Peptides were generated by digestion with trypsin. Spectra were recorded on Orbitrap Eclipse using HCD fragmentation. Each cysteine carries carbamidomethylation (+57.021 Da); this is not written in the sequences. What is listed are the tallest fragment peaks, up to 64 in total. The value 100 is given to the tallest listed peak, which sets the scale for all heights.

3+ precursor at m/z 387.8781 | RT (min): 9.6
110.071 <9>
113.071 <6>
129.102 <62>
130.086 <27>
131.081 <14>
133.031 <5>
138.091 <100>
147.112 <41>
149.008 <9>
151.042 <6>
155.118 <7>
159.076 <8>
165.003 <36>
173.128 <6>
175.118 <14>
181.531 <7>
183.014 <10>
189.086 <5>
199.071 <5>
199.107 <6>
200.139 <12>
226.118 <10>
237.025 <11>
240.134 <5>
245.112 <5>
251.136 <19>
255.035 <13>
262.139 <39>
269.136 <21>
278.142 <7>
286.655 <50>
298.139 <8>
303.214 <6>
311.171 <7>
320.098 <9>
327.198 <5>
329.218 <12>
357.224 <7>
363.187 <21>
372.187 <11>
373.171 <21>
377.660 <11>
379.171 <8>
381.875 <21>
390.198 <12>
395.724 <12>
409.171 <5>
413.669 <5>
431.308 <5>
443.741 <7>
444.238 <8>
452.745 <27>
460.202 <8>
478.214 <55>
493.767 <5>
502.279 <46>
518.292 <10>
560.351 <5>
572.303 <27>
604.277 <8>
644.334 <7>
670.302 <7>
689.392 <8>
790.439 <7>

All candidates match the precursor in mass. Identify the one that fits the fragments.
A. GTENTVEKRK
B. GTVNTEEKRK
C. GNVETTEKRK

Option B, GTVNTEEKRK.

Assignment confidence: 99%
Identified fragments: 129.102 [y1-H2O]; 130.086 [y1-NH3]; 131.081 [a2]; 147.112 [y1]; 159.076 [b2]; 240.134 [b3-H2O]; 303.214 [y2]; 372.187 [b4]; 381.875 [precursor-H2O³⁺]; 395.724 [y6²⁺]; 431.308 [y3]; 443.741 [y7-H2O²⁺]; 452.745 [y7²⁺]; 493.767 [y8-NH3²⁺]; 502.279 [y8²⁺]; 560.351 [y4]; 689.392 [y5]; 790.439 [y6]